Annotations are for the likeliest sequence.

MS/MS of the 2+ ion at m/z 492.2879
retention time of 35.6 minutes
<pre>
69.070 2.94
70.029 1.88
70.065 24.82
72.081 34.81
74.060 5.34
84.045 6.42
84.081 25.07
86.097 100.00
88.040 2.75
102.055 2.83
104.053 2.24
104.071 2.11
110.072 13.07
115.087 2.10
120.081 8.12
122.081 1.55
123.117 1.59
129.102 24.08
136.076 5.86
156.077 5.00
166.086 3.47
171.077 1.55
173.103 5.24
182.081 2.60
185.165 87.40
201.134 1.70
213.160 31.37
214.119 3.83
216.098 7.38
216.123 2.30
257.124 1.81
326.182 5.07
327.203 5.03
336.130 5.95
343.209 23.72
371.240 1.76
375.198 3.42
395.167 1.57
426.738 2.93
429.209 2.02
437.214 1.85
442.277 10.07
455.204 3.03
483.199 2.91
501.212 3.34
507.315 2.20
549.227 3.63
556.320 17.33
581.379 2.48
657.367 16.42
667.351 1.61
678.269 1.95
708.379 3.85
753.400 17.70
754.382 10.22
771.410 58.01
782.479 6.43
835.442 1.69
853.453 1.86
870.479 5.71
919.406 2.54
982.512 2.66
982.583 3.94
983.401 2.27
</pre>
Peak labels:
343.209	y3 +PRA
442.277	y4 +V
556.320	y5 +N
657.367	y6 +T
771.410	y7 +N
870.479	y8 +V
213.160	b2 +IV
327.203	b3 +N
326.182	y3-NH3
753.400	y7-H2O
754.382	y7-NH3
853.453	y8-NH3
426.738	y8-H2O²⁺
185.165	a2
214.119	internal-VN
216.098	internal-NT
429.209	internal-VNTN
70.065	Imm-P
72.081	Imm-V
74.060	Imm-T
86.097	Imm-L/I
Putative IDs:
  IVNTNVPRA	0.99
PTMs: none
Share of listed intensity explained: 72%
Cleavages seen: 6 of 8
Source protein: Macrophage migration inhibitory factor (MIF, P14174)
Taxon: Homo sapiens
Neutral mass: 982.561 Da
Residues the ladder does not order: P7-A9

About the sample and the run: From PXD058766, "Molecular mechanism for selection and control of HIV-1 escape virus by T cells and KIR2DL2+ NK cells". Species in the dataset: Homo sapiens and Human immunodeficiency virus 1. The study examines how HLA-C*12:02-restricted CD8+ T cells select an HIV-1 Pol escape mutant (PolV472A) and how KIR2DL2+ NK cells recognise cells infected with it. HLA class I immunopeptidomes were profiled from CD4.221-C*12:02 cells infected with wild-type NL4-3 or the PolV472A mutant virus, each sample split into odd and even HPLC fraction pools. The sample: strain: CD4.221-C*12:02; material: B lymphoblastoid cells; treatment: HIV-1 NL4-3 PolV472A infection; genotype: virus Pol V472A mutant; time: 3 days post infection; extract: HLA class I peptides (W6/32 immunoprecipitation); fraction: even fraction pool. No enzymatic digestion preceded the measurement of these peptides. MS instrument: Q Exactive HF.